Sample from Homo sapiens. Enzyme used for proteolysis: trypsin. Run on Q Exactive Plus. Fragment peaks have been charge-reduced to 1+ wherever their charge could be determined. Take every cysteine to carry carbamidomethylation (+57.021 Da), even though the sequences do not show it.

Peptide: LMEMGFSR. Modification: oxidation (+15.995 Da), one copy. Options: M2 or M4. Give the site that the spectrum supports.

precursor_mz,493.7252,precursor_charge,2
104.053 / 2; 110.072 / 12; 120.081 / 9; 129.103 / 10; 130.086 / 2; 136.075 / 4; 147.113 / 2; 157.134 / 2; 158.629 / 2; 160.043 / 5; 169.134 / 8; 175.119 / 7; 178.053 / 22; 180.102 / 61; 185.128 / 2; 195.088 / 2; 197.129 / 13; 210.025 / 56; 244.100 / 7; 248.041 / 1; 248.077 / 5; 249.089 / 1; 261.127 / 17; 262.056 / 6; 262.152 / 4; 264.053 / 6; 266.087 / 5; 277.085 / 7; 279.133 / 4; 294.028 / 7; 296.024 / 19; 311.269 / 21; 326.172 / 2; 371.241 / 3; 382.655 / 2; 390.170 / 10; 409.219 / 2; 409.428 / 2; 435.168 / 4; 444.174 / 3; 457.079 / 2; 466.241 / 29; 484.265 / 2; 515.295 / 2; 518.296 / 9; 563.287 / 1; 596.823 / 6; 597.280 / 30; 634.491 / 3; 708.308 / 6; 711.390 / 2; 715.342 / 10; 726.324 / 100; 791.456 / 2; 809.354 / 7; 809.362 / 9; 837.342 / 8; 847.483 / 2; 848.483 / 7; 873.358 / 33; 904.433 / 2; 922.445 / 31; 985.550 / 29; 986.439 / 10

site: M2 | peptide: LM[Oxidation]EMGFSR. For b2 at 261.127, y5 at 597.280 and y6 at 726.324, M2 gives a match and placement on M4 gives none.

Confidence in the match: firm, 99%
Annotation:
175.119	y1
262.152	y2
409.219	y3
466.241	y4
597.280	y5
726.324	y6
873.358	y7
261.127	b2
390.170	b3
708.308	y6-18
809.362	y7-64
197.129	b2-64
326.172	b3-64
986.439	precursor
104.053	immonium M
120.081	immonium F